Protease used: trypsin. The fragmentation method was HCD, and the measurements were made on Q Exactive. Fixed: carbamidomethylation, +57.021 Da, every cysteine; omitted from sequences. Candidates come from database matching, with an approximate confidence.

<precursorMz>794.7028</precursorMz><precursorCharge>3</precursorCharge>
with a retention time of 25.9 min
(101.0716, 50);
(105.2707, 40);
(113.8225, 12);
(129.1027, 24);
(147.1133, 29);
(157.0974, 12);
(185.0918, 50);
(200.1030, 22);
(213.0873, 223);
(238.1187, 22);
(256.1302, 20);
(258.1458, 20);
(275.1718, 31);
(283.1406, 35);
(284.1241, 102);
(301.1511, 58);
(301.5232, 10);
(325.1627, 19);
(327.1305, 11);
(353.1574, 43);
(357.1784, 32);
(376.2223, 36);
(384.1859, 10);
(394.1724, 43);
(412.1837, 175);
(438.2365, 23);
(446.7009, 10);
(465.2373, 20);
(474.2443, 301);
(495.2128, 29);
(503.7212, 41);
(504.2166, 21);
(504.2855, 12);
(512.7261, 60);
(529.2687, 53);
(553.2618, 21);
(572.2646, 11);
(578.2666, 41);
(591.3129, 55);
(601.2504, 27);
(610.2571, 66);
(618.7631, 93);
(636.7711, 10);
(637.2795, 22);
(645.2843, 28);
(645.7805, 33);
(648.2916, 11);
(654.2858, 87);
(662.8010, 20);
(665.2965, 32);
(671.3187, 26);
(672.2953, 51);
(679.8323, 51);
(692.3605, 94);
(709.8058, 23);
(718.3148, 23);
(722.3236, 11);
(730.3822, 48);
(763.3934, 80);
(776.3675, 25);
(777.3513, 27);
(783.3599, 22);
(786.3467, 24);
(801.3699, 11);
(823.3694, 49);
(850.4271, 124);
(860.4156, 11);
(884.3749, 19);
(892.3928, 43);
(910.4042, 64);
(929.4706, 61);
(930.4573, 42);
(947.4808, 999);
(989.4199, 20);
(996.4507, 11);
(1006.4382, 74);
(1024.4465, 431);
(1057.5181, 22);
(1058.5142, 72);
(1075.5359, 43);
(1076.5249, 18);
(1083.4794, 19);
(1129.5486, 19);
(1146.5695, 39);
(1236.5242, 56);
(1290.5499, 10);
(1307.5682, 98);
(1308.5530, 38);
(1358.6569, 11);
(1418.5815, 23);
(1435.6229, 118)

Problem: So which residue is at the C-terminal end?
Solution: Lysine, K.

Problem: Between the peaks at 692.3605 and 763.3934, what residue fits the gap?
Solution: With a residue mass of 71.0371, alanine (A) matches the gap of 71.0329.

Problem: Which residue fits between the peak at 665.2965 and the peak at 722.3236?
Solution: A difference of 57.0271 is observed; it matches glycine (G), residue mass 57.0215.

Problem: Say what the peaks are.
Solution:
  947.4808 y9+
  1024.4465 b11+
  474.2443 y9++
  213.0873 internal PD
  412.1837 internal PDAQ
  850.4271 y8+
  1435.6229 b15+
  284.1241 internal PDA
  1307.5682 b14+
  692.3605 y6+
  618.7631 b13++
  654.2858 b14++
  763.3934 y7+
  1006.4382 b11-H2O+
  1058.5142 y10-NH3+
  610.2571 b13-NH3++
  910.4042 b10+
  929.4706 y9-H2O+
  512.7261 b11++
  1236.5242 b13+
  591.3129 y5+
  529.2687 y10-H2O++
  679.8323 y13++
  185.0918 internal PS
  101.0716 Q immonium
  823.3694 b9+
  892.3928 b10-H2O+
  353.1574 b4+
  1075.5359 y10+
  930.4573 y9-NH3+
  503.7212 b11-H2O++
  578.2666 b6+
  1146.5695 y11+
  376.2223 y3+
  645.7805 b14-H2O++ 13C
  357.1784 internal PSAT
  665.2965 b7+
  275.1718 y2+
  147.1133 y1+
  645.2843 b14-H2O++
  671.3187 y13-NH3++
  129.1027 y1-H2O+
  718.3148 b15++
  709.8058 b15-NH3++
  200.1030 internal AQ
  238.1187 internal PSA-H2O
  504.2166 b11-NH3++
  465.2373 y9-H2O++
  258.1458 y2-NH3+
  256.1302 internal PSA
  1129.5486 y11-NH3+
  325.1627 a4+
  157.0974 internal PS-CO
  327.1305 internal NPD
  722.3236 b8+
  1358.6569 y13+
  996.4507 a11+
  572.2646 internal PSATSQ
  446.7009 b10-H2O++
  384.1859 internal AQPS

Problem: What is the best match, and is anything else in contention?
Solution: ASGHPQSGTSNPDAQPSATSQTQK (confidence 0.99)